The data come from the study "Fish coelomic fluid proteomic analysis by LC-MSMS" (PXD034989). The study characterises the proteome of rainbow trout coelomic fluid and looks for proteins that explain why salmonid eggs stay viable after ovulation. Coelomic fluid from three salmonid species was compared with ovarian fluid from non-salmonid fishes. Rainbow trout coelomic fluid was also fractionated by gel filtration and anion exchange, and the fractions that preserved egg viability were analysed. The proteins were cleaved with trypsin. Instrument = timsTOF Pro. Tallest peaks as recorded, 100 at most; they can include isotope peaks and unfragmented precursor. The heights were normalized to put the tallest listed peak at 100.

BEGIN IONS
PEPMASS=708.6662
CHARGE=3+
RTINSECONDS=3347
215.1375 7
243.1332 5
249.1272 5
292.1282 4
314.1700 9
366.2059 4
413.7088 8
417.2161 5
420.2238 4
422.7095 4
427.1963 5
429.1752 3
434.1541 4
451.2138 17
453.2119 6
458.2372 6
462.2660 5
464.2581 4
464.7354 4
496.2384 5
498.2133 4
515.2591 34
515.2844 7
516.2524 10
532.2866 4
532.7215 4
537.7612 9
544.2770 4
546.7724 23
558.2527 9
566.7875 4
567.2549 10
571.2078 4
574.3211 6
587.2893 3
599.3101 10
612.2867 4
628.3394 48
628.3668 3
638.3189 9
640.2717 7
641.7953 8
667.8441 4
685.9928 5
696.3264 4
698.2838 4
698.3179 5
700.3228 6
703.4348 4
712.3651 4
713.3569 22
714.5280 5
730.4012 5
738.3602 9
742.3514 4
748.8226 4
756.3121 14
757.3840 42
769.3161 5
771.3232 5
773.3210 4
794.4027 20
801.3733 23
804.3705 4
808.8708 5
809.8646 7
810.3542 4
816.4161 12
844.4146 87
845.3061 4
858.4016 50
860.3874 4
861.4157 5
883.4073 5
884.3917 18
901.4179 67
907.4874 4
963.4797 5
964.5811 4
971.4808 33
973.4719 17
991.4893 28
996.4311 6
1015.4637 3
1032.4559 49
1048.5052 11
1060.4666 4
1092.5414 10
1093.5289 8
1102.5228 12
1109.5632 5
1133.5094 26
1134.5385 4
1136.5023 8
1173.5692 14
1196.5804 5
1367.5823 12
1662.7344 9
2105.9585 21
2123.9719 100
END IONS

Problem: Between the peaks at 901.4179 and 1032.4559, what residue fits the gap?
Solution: The distance between the peaks is 131.0380, which fits the residue mass of methionine (M), 131.0405.

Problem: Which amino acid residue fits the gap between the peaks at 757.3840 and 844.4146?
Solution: The gap is 87.0306, which matches serine (S), residue mass 87.0320.

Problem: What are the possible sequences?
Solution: RAETGLESFTMGMNHLSDK
Certainty: 0.99
Runners-up: n/a

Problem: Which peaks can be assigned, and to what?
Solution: 249.13 b5-H2O++; 413.71 b8-H2O++; 422.71 b8++; 434.15 int MGMN; 451.21 y8++; 453.21 int HLSD; 458.24 b4; 496.24 b9++; 515.26 b5; 537.76 b10-H2O++; 546.77 b10++; 558.25 y10-H2O++; 567.25 y10++; 599.31 y5; 612.29 b11++; 628.34 b6; 696.33 y6-NH3; 713.36 y6; 748.82 y13++; 757.38 b7; 816.42 a8; 844.41 b8; 883.41 y8-H2O; 884.39 y16++; 901.42 y8; 973.47 b9-H2O; 991.49 b9; 1032.46 y9; 1092.54 b10; 1133.51 y10; 1367.58 y12; 1662.73 b15; 2123.97 p
Probably co-isolated: ELAMLGYGTM[Oxidation]VSK, 2+, precursor 708.35. Ions: 243.13 b2; 314.17 b3; 638.32 y6; 858.40 y8; 971.48 y9; 1102.52 y10; 1173.57 y11